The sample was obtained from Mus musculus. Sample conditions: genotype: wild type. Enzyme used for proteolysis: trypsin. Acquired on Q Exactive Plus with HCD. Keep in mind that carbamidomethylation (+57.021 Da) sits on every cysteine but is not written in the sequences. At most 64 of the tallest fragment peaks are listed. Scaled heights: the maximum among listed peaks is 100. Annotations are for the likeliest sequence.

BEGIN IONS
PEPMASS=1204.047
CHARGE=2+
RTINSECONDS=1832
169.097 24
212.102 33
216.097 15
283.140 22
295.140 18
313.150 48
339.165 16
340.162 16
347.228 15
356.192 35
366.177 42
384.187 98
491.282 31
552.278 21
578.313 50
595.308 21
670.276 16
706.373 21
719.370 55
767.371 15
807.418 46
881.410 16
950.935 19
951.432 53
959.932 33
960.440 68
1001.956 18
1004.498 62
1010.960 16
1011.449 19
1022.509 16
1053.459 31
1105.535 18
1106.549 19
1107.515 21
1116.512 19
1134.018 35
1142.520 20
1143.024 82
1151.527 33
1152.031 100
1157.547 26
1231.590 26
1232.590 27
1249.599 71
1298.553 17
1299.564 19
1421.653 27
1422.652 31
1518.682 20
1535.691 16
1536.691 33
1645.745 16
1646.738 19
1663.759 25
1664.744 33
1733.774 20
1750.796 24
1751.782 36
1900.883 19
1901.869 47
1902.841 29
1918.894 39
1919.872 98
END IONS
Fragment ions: -
Potential peptides: unidentified
Precursor neutral mass: 2406.079 Da